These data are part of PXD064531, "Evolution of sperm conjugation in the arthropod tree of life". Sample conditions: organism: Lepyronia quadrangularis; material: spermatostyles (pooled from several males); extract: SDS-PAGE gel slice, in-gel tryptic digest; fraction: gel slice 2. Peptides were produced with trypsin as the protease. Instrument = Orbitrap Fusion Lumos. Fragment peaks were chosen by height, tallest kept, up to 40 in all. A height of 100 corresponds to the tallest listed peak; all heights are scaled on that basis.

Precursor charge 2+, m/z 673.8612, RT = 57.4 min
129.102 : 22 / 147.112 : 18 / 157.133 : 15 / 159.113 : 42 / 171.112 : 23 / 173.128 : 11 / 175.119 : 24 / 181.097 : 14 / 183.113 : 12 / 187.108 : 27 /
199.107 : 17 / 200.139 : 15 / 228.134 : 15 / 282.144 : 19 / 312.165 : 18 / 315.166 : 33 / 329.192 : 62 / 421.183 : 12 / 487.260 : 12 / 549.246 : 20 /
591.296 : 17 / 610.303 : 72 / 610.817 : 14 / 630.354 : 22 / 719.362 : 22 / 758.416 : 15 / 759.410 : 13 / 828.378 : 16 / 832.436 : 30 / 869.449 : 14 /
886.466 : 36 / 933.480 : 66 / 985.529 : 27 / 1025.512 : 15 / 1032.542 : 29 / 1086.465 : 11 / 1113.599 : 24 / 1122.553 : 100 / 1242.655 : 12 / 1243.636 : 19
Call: SVQVTLQTDEVK, probability 0.99
Calculated monoisotopic mass: 1345.7089 Da
Error: -0.8 ppm
Matched intensity: 34%
Bonds covered: 8 of 11
Source protein: Band 7 domain-containing protein (g.36462, A0A1B6FWX8)
Residues the ladder does not order: T8-V11
Labelled peaks: y1-H2O (129.102) | y1 (147.112) | a2 (159.113) | b2 (187.108) | b3 (315.166) | y5 (591.296) | y11++ (630.354) | y6 (719.362) | y7 (832.436) | y8 (933.480) | y9 (1032.542) | y11-NH3 (1242.655)